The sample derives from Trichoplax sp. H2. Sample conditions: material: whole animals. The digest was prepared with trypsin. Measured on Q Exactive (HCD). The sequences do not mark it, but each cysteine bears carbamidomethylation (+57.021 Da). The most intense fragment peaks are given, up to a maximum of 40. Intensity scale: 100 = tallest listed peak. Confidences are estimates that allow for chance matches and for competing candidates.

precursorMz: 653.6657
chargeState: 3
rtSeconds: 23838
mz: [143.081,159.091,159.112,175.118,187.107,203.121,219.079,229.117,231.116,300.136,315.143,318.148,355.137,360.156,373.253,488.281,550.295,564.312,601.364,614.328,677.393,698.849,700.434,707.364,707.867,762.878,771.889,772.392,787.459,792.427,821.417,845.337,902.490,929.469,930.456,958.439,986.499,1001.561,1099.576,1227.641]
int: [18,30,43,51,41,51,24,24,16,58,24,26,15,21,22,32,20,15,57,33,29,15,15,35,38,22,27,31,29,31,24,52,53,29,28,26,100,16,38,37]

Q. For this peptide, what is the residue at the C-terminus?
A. R, that is, arginine.

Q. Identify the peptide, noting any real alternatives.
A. VSMVEWGAIGHDLLFER
Conf.: high

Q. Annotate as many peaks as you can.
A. 159.091 imm(W), 159.112 a2, 175.118 y1, 187.107 b2, 203.121 int(MV-CO), 219.079 int(SM), 229.117 int(VE), 231.116 int(MV), 300.136 b3-H2O, 315.143 int(WGA), 318.148 b3, 360.156 int(MVE), 550.295 y9^2, 564.312 y4, 614.328 y11^2, 677.393 y5, 698.849 y12-NH3^2, 707.364 y12^2, 707.867 y12^2 M+1, 762.878 y13-H2O^2, 771.889 y13^2, 772.392 y13^2 M+1, 792.427 y6, 821.417 y14^2, 929.469 y7, 930.456 y16^2, 986.499 y8, 1099.576 y9, 1227.641 y11

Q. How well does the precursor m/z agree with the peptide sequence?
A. The computed m/z is 653.6646; the error is therefore +1.7 ppm.